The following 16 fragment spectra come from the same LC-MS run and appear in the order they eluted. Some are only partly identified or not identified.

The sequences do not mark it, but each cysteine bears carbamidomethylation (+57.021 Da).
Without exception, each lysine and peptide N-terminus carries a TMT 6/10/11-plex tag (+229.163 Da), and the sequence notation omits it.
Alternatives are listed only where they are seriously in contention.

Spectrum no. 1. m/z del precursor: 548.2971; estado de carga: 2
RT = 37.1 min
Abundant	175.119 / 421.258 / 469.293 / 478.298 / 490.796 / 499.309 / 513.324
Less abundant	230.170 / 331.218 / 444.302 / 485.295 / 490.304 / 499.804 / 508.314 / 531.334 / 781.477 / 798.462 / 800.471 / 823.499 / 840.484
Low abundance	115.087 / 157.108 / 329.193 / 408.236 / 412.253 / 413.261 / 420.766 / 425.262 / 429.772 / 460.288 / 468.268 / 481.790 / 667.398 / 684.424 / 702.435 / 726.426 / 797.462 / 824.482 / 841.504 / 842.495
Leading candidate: TLS(+79.97)PGRR (0.99)
Molecular formula: C40[13C]4H80N14[15N]O15P
Error: -0.4 ppm
Share of listed intensity explained: 37%
Cleavages seen: 4 of 6
Ion assignments: 157.108 (y_1-H2O), 175.119 (y_1), 230.170 (cleaved tag), 331.218 (b_1), 412.253 (b_6-H3PO4++), 444.302 (b_2), 468.268 (y_4-NH3), 485.295 (y_4), 499.309 (parent-H3PO4++), 513.324 (b_3-H3PO4), 667.398 (b_5-H3PO4), 823.499 (b_6-H3PO4)

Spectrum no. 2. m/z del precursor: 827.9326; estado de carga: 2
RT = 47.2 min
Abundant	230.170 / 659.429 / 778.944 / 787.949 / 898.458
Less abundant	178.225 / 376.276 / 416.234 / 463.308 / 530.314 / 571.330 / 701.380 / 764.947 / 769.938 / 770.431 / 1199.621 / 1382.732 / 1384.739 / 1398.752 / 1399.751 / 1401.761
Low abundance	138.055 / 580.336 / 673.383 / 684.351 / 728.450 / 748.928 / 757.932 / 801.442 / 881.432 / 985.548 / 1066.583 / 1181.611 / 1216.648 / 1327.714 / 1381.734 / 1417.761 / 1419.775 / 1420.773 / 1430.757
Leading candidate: ADREQS(+79.97)PVSK (0.99)
Molecular formula: C61[13C]8H118N17[15N]2O25P
Error: +0.8 ppm
Share of listed intensity explained: 54%
Cleavages seen: 5 of 9
Taxon: Mus musculus
Ion assignments: 230.170 (cleaved tag), 376.276 (y_1), 416.234 (b_2), 463.308 (y_2), 571.330 (y_8-H3PO4++), 659.429 (y_4), 673.383 (a_4), 684.351 (b_4-NH3), 701.380 (b_4), 728.450 (y_5-H3PO4), 778.944 (parent-H3PO4++), 898.458 (b_6-H3PO4), 985.548 (y_7-H3PO4), 1181.611 (b_9-H3PO4)

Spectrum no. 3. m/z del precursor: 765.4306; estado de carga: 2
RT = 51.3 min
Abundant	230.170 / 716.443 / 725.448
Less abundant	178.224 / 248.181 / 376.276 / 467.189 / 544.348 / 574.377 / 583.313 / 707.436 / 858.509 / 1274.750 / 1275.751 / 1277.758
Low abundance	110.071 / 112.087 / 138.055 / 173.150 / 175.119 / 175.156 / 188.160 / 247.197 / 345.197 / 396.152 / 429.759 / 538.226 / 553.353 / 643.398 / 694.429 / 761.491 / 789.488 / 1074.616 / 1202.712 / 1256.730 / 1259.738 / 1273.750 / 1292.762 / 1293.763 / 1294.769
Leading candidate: DSKS(+79.97)PTK (0.99)
Molecular formula: C55[13C]12H116N12[15N]3O22P
Error: -0.3 ppm
Share of listed intensity explained: 50%
Cleavages seen: 4 of 6
Ion assignments: 230.170 (cleaved tag), 345.197 (b_1), 376.276 (y_1), 429.759 (b_4-H3PO4++), 544.348 (y_6-H3PO4++), 574.377 (y_3), 643.398 (y_4-H3PO4), 716.443 (parent-H3PO4++), 761.491 (a_3), 789.488 (b_3), 858.509 (b_4-H3PO4)

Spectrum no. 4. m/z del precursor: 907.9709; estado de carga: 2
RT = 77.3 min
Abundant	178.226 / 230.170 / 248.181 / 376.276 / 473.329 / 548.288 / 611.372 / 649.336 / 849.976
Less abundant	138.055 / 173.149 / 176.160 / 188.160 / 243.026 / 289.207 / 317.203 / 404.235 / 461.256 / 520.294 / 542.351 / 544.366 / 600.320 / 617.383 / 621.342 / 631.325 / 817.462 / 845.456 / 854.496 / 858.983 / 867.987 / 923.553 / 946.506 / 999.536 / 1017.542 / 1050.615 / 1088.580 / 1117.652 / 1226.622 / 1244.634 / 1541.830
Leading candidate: SSGSTPVTAASS(+79.97)PK (0.95)
Molecular formula: C68[13C]8H130N17[15N]2O29P
Error: +2.4 ppm
Share of listed intensity explained: 60%
Cleavages seen: 11 of 13
Taxon: Mus musculus
Ion assignments: 230.170 (cleaved tag), 289.207 (a_1), 317.203 (b_1), 376.276 (y_1), 404.235 (b_2), 461.256 (b_3), 473.329 (y_2), 520.294 (a_4), 542.351 (y_3-H3PO4), 548.288 (b_4), 621.342 (a_5), 631.325 (b_5-H2O), 649.336 (b_5), 817.462 (a_7), 845.456 (b_7), 858.983 (parent-H3PO4++), 946.506 (b_8), 999.536 (b_9-H2O), 1017.542 (b_9), 1088.580 (b_10), 1244.634 (b_12-H3PO4)

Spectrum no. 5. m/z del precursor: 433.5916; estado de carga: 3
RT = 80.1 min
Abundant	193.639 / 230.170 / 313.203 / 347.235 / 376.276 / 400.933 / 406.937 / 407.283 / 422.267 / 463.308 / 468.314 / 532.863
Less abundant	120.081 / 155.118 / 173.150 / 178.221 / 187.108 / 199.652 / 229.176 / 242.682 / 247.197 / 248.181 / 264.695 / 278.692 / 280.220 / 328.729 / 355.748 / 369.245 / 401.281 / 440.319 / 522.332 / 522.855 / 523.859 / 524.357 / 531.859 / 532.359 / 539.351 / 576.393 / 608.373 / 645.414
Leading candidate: RVAS(+79.97)LSK (0.98)
Molecular formula: C48[13C]8H102N13[15N]2O17P
Error: +0.4 ppm
Share of listed intensity explained: 47%
Cleavages seen: 5 of 6
Taxon: Mus musculus
Ion assignments: 193.639 (b_1++), 230.170 (cleaved tag), 278.692 (b_3++), 313.203 (b_4-H3PO4++), 376.276 (y_1), 400.933 (parent-H3PO4+++), 463.308 (y_2), 468.314 (b_2-NH3), 539.351 (b_3-NH3), 576.393 (y_3), 645.414 (y_4-H3PO4)

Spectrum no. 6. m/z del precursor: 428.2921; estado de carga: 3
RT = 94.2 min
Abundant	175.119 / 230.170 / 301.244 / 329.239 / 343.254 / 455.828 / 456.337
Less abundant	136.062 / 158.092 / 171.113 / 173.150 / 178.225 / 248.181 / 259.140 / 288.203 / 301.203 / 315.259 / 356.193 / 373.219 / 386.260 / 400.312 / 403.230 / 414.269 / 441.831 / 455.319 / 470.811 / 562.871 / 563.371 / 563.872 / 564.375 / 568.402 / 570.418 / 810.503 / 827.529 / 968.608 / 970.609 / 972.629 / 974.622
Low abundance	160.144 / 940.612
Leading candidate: ILPKPTR (0.95)
Molecular formula: C54[13C]8H109N13[15N]2O13
Error: +0.5 ppm
Share of listed intensity explained: 56%
Cleavages seen: 4 of 6
Taxon: Mus musculus
Ion assignments: 158.092 (y_1-NH3), 175.119 (y_1), 230.170 (cleaved tag), 259.140 (y_2-NH3), 315.259 (a_1), 343.254 (b_1), 356.193 (y_3-NH3), 373.219 (y_3), 414.269 (y_5++), 455.828 (b_4++), 456.337 (b_2), 470.811 (y_6++), 568.402 (internal LPK), 810.503 (y_5-NH3), 827.529 (y_5), 940.612 (y_6)

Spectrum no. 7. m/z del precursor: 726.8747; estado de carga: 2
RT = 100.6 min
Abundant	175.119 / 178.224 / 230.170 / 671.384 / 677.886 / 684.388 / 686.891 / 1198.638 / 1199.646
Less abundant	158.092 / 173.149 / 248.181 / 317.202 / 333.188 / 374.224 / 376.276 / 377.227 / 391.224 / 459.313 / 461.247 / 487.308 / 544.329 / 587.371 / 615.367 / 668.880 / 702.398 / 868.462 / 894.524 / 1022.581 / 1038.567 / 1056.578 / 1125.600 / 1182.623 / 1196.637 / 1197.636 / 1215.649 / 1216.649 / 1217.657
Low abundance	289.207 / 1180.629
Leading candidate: SGLGAS(+79.97)PLQSAR (0.99)
Molecular formula: C55[13C]4H103N17[15N]O22P
Error: +0.8 ppm
Share of listed intensity explained: 56%
Cleavages seen: 9 of 11
Taxon: Mus musculus
Ion assignments: 158.092 (y_1-NH3), 175.119 (y_1), 230.170 (cleaved tag), 289.207 (a_1), 317.202 (b_1), 333.188 (y_3), 374.224 (b_2), 459.313 (a_3), 461.247 (y_4), 487.308 (b_3), 544.329 (b_4), 587.371 (a_5), 615.367 (b_5), 671.384 (y_6), 677.886 (parent-H3PO4++), 684.388 (b_6-H3PO4), 868.462 (y_9-H3PO4), 894.524 (b_8-H3PO4), 1022.581 (b_9-H3PO4), 1038.567 (y_11-H3PO4)

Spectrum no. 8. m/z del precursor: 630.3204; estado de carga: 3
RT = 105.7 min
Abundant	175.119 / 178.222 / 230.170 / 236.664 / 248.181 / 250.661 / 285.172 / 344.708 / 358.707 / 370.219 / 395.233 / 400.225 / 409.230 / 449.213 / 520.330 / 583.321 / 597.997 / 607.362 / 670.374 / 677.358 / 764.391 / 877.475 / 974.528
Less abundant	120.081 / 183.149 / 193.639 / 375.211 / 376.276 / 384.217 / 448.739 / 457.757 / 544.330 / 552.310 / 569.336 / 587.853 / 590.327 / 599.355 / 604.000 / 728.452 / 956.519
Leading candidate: RNS(+79.97)FTPLSSSNTIR (0.95)
Molecular formula: C74[13C]4H131N23[15N]O28P
Error: -0.7 ppm
Share of listed intensity explained: 51%
Cleavages seen: 8 of 13
Taxon: Mus musculus
Ion assignments: 120.081 (imm(F)), 175.119 (y_1), 193.639 (b_1++), 230.170 (cleaved tag), 250.661 (b_2++), 285.172 (b_3-H3PO4++), 358.707 (b_4-H3PO4++), 409.230 (b_5-H3PO4++), 449.213 (b_5-H2O++), 457.757 (b_6-H3PO4++), 569.336 (b_3-H3PO4), 590.327 (y_5), 677.358 (y_6), 764.391 (y_7), 877.475 (y_8), 956.519 (y_9-H2O), 974.528 (y_9)

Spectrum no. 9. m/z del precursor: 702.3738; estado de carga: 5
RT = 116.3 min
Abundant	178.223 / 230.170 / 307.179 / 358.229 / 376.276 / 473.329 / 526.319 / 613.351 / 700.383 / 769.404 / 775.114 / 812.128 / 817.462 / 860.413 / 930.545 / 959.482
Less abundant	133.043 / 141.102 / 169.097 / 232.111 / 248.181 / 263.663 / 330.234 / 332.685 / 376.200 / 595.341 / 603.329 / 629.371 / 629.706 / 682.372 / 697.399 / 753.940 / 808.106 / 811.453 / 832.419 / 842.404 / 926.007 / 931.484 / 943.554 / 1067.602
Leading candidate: QPASSCVQPASLS(+79.97)PHKNLHLDTQPK (0.75) / QPASSCVQPAS(+79.97)LSPHKNLHLDTQPK (0.25)
The site of the modification is ambiguous.
Taxon: Mus musculus
Ion assignments under the best match: 133.043 (imm(C(cam))), 141.102 (internal PA-CO), 169.097 (internal PA), 230.170 (cleaved tag), 330.234 (a_1), 358.229 (b_1), 376.276 (y_1), 473.329 (y_2), 526.319 (b_3), 595.341 (b_4-H2O), 613.351 (b_4), 629.371 (y_12+++), 629.706 (y_12+++ isotope), 682.372 (b_5-H2O), 700.383 (b_5), 817.462 (y_5), 832.419 (a_6), 842.404 (b_6-H2O), 860.413 (b_6), 930.545 (y_6), 931.484 (a_7), 943.554 (y_12++), 959.482 (b_7), 1067.602 (y_7)

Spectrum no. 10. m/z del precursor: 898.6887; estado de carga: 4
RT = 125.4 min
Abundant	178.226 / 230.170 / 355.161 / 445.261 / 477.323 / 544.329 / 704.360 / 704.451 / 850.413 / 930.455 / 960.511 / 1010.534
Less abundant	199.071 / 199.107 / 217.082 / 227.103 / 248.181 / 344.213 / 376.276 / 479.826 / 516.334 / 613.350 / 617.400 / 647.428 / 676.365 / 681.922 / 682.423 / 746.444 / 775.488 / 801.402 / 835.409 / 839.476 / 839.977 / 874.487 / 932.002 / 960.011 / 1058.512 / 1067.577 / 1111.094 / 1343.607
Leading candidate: NTVCPEQSESLTGDS(+79.97)GEEETKAGGITK (0.85) / NTVCPEQSESLT(+79.97)GDSGEEETKAGGITK (0.05)
The site of the modification is ambiguous.
Molecular formula: C137[13C]12H247N35[15N]3O59PS
Error: -0.3 ppm
Share of listed intensity explained: 78%
Cleavages seen: 15 of 26
Ion assignments under the best match: 199.071 (internal SE-H2O), 199.107 (internal PE-CO), 217.082 (internal SE), 227.103 (internal PE), 230.170 (cleaved tag), 344.213 (b_1), 355.161 (internal PEQ), 376.276 (y_1), 445.261 (b_2), 477.323 (y_2), 516.334 (a_3), 544.329 (b_3), 617.400 (y_8++), 647.428 (y_4), 676.365 (a_4), 681.922 (y_9++), 682.423 (y_9++ isotope), 704.360 (b_4), 704.451 (y_5), 746.444 (y_10++), 775.488 (y_6), 839.476 (y_12++), 839.977 (y_12++ isotope), 930.455 (b_6), 960.011 (y_15-H3PO4++), 960.511 (y_15-H3PO4++ isotope), 1010.534 (y_16-H3PO4++), 1058.512 (b_7), 1343.607 (b_10-H2O)

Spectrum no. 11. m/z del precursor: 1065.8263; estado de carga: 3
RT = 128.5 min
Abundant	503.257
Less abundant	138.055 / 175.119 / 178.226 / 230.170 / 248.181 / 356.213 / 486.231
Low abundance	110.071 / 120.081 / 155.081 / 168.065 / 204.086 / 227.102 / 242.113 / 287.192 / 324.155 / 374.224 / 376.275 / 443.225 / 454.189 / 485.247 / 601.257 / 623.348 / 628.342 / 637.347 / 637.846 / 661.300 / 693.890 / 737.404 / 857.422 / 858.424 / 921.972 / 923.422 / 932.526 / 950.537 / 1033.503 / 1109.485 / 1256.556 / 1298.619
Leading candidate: GSPVRHSPPELS(+79.97)QEEFGESFADPGSSR (0.75) / GS(+79.97)PVRHSPPELSQEEFGESFADPGSSR (0.10) / anything else (0.15)
The site of the modification is ambiguous.
Taxon: Mus musculus
Ion assignments under the best match: 110.071 (imm(H)), 120.081 (imm(F)), 155.081 (internal PG), 175.119 (y_1), 227.102 (internal PE), 230.170 (cleaved tag), 242.113 (internal PGS), 287.192 (b_1), 324.155 (internal PPE), 356.213 (b_2-H2O), 374.224 (b_2), 485.247 (y_5-H2O), 486.231 (y_5-NH3), 503.257 (y_5), 601.257 (y_6-NH3), 628.342 (b_10-H2O++), 637.347 (b_10++), 637.846 (b_10++ isotope), 693.890 (b_11++), 923.422 (y_9), 932.526 (b_7-H2O), 950.537 (b_7), 1109.485 (y_11), 1256.556 (y_12)

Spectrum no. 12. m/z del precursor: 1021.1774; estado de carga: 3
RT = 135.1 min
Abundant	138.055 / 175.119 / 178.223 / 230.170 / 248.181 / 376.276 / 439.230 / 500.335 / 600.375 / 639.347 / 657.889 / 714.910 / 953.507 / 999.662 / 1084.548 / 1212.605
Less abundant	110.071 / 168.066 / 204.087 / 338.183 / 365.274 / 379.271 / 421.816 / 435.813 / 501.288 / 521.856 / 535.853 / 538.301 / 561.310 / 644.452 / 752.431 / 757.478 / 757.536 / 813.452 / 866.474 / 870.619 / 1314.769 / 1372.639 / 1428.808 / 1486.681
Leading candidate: GKLIEAEDNM(+15.99)NCQMSNITVTYR (0.99)
Molecular formula: C122[13C]8H215N33[15N]2O43S3
Error: +0.6 ppm
Share of listed intensity explained: 66%
Cleavages seen: 20 of 21
Taxon: Mus musculus
Ion assignments: 175.119 (y_1), 230.170 (cleaved tag), 338.183 (y_2), 379.271 (b_3++), 435.813 (b_4++), 439.230 (y_3), 500.335 (b_5++), 535.853 (b_6++), 538.301 (y_4), 600.375 (b_7++), 639.347 (y_5), 644.452 (b_2), 657.889 (b_8++), 714.910 (b_9++), 752.431 (y_6), 757.536 (b_3), 866.474 (y_7), 870.619 (b_4), 953.507 (y_8), 999.662 (b_5), 1084.548 (y_9), 1212.605 (y_10), 1314.769 (b_8), 1372.639 (y_11), 1428.808 (b_9), 1486.681 (y_12)

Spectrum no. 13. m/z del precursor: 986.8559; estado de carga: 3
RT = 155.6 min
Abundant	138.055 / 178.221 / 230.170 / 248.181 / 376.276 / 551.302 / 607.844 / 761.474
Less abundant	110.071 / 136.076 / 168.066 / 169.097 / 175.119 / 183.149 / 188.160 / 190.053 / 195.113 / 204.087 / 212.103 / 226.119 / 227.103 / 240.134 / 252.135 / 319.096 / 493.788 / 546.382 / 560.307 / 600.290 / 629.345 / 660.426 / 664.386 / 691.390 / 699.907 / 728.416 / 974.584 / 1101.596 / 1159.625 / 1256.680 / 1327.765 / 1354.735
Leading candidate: TKS(+79.97)NDDLLAGM(+15.99)AGGVNVTNGIK (0.55) / T(+79.97)KSNDDLLAGM(+15.99)AGGVNVTNGIK (0.40)
The site of the modification is ambiguous.
Taxon: Mus musculus
Ion assignments under the best match: 230.170 (cleaved tag), 376.276 (y_1), 493.788 (b_5-H3PO4++), 546.382 (y_3), 551.302 (b_6-H3PO4++), 600.290 (b_6++), 607.844 (b_7-H3PO4++), 660.426 (y_4), 664.386 (b_8-H3PO4++), 699.907 (b_9-H3PO4++), 728.416 (b_10-H3PO4++), 761.474 (y_5), 974.584 (y_7), 1101.596 (b_6-H3PO4), 1327.765 (b_8-H3PO4)

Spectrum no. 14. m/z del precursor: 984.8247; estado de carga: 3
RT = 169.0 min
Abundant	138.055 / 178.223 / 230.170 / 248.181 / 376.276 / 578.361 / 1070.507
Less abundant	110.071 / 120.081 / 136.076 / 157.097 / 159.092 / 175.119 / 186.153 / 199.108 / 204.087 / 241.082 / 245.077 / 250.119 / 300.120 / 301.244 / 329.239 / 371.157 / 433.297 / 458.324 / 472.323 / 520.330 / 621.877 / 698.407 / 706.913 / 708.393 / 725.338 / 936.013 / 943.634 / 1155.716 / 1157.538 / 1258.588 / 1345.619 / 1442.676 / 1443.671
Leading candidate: VKLGSPDSTS(+79.97)PSTSPTFWNYSR (0.90) / VKLGSPDST(+79.97)SPSTSPTFWNYSR (0.05)
The site of the modification is ambiguous.
Molecular formula: C123[13C]8H201N30[15N]2O43P
Error: +1.7 ppm
Share of listed intensity explained: 55%
Cleavages seen: 11 of 21
Taxon: Mus musculus
Ion assignments under the best match: 120.081 (imm(F)), 136.076 (imm(Y)), 159.092 (imm(W)), 175.119 (y_1), 230.170 (cleaved tag), 300.120 (internal SPD), 301.244 (a_1), 329.239 (b_1), 472.323 (b_5++), 578.361 (b_7++), 621.877 (b_8++), 706.913 (b_10-H3PO4++), 725.338 (y_5), 943.634 (b_5), 1070.507 (y_8), 1155.716 (b_7), 1157.538 (y_9), 1258.588 (y_10), 1345.619 (y_11), 1442.676 (y_12), 1443.671 (y_12 isotope)

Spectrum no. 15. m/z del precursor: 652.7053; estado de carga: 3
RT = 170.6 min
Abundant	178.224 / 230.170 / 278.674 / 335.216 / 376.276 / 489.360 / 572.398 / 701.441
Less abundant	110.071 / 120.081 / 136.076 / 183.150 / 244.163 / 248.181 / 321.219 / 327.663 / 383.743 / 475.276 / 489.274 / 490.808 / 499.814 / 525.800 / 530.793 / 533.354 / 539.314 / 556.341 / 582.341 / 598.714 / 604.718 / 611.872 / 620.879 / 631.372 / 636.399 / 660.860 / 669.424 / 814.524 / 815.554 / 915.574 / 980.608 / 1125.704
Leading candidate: TRS(+79.97)LPITIEM(+15.99)LK (0.95)
Molecular formula: C78[13C]8H153N18[15N]2O26PS
Error: +0.4 ppm
Share of listed intensity explained: 59%
Cleavages seen: 6 of 11
Taxon: Mus musculus
Ion assignments: 230.170 (cleaved tag), 244.163 (b_2++), 278.674 (b_3-H3PO4++), 327.663 (b_3++), 335.216 (b_4-H3PO4++), 376.276 (y_1), 383.743 (b_5-H3PO4++), 489.274 (b_6++), 489.360 (y_2), 490.808 (b_7-H3PO4++), 530.793 (b_7-H2O++), 556.341 (b_3-H3PO4), 572.398 (y_3-CH4SO), 611.872 (b_9-H3PO4++), 631.372 (parent-CH4SO+++), 636.399 (y_3), 660.860 (b_9++), 669.424 (b_4-H3PO4), 701.441 (y_4-CH4SO), 814.524 (y_5-CH4SO), 915.574 (y_6-CH4SO), 980.608 (b_7-H3PO4), 1125.704 (y_8-CH4SO)

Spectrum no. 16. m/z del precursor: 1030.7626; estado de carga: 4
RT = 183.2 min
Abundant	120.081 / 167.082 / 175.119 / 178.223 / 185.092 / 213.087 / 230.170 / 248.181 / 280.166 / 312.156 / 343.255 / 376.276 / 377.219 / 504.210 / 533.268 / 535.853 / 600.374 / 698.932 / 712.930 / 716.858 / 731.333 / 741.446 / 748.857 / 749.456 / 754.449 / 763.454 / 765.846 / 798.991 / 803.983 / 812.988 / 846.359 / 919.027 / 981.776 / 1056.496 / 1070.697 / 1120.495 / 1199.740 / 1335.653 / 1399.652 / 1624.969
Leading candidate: LAALKDEPQTVPDVPSFGDSPPLS(+79.97)PIDM(+15.99)DTQER (0.90)
Molecular formula: C171[13C]8H286N41[15N]2O63PS
Error: +1.2 ppm
Share of listed intensity explained: 75%
Cleavages seen: 10 of 32
Taxon: Mus musculus
Ion assignments: 120.081 (imm(F)), 167.082 (internal PS-H2O), 175.119 (y_1), 185.092 (internal PS), 213.087 (internal PD), 230.170 (cleaved tag), 312.156 (internal VPD), 343.255 (b_1), 504.210 (internal PSFGD), 533.268 (y_4), 535.853 (b_6++), 600.374 (b_7++), 712.930 (b_9++), 731.333 (y_6-CH4SO), 748.857 (y_13-H3PO4++), 754.449 (b_10-H2O++), 763.454 (b_10++), 803.983 (b_11-H2O++), 812.988 (b_11++), 846.359 (y_7-CH4SO), 919.027 (b_13++), 1056.496 (y_9-CH4SO), 1070.697 (b_6), 1120.495 (y_9), 1199.740 (b_7), 1399.652 (y_12-H3PO4), 1624.969 (b_11)

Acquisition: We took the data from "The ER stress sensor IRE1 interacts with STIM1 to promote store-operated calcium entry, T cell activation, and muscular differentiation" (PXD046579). Biological source: Mus musculus. Conditions of this sample: strain: mouse embryonic fibroblasts; material: cells; medium: 25 mM glucose medium; extract: Fe-NTA phosphopeptide enrichment; mixed genotypes: IRE1 knockout and IRE1 knockout with IRE1-HA re-expression. Protease: trypsin. Instrument: Orbitrap Fusion Lumos (fragmentation by HCD).